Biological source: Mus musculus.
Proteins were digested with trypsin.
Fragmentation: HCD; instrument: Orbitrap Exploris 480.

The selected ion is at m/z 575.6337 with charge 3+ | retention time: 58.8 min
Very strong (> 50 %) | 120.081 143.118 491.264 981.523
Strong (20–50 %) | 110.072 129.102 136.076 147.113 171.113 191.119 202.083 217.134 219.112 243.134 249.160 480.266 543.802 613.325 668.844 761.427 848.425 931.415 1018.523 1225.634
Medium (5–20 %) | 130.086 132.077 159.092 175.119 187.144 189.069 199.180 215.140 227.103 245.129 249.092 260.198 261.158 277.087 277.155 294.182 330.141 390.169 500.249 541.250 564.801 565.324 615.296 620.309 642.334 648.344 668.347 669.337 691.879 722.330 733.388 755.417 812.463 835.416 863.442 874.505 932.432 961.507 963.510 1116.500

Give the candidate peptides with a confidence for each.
{"GISNQPFPELHCAALK": "firm, 99%"}

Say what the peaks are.
143.118 a2; 981.523 y9; 491.264 y9 2+; 120.081 Imm-F; 129.102 y1-H2O; 171.113 b2; 147.113 y1; 217.134 internal PF-CO; 668.844 y12-NH3 2+; 1225.634 y11; 613.325 y11 2+; 243.134 internal EL; 110.072 Imm-H; 202.083 internal SN; 245.129 internal PF; 215.140 internal EL-CO; 564.801 y10 2+; 330.141 internal SNQ; 130.086 y1-NH3; 642.334 y6; 260.198 y2; 668.347 y12-H2O 2+; 500.249 b5; 755.417 y7; 227.103 internal PE; 963.510 y9-H2O

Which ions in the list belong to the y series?
y1, y2, y6, y7, y9, y10 and y11.

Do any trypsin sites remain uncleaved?
It has none.